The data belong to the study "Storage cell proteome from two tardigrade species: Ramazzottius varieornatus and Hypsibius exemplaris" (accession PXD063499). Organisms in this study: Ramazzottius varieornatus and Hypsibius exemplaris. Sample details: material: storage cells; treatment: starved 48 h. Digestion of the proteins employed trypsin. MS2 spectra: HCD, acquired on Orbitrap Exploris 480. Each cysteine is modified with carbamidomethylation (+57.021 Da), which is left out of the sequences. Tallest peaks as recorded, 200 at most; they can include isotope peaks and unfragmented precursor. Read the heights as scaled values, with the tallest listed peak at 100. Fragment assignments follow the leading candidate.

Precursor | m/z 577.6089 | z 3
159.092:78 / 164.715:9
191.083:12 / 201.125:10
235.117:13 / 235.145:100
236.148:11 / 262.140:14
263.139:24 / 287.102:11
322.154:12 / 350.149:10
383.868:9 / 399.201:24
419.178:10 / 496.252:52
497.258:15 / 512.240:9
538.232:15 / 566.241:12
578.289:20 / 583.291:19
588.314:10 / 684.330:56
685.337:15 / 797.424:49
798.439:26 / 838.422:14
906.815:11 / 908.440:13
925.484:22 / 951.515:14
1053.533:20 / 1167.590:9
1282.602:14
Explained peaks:
* 262.140 = y2
* 399.201 = y3
* 496.252 = y4
* 583.291 = y5
* 684.330 = y6
* 797.424 = y7
* 925.484 = y8
* 1053.533 = y10
* 1167.590 = y11
* 1282.602 = y12
* 263.139 = b2
* 908.440 = y8-NH3
* 235.145 = a2
* 235.117 = PH internal
* 322.154 = SPH internal
* 350.149 = YW internal
* 159.092 = W immonium
* 236.148 = a2 isotope
* 497.258 = y4 isotope
* 685.337 = y6 isotope
Match: VYWDNGAQITSPHDK (high)
Mass error: -0.7 ppm
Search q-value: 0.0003
Organism: Ramazzottius varieornatus
Neutral mass: 1729.805 Da